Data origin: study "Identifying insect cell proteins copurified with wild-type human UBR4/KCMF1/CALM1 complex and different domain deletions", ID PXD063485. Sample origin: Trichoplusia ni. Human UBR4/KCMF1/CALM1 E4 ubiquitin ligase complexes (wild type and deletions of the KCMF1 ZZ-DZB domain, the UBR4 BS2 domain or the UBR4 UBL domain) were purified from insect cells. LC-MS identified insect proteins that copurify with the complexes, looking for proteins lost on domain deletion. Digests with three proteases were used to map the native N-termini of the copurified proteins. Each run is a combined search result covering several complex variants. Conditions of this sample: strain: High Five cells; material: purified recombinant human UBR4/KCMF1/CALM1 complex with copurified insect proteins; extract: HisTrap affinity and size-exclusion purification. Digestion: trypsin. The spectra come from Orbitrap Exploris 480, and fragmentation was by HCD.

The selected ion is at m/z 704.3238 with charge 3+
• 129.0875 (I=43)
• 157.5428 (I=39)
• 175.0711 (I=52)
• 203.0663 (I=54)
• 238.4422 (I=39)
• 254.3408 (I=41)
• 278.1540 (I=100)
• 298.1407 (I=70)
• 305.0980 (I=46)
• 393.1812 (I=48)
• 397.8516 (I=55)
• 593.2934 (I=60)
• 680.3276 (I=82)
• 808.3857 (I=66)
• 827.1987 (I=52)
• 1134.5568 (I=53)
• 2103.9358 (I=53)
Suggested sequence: DSLESAKDGNASQQSSIDMK (confidence 90%)
Modified residues: none | Precursor error: +0.5 ppm | Bonds covered: 6 of 19 | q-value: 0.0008 | Organism: Trichoplusia ni | Precursor neutral mass: 2109.950 Da
Labelled peaks: [(175.0711, "a2"), (203.0663, "b2"), (278.1540, "y2"), (298.1407, "b3-H2O"), (393.1812, "y3"), (593.2934, "y5"), (680.3276, "y6"), (808.3857, "y7")]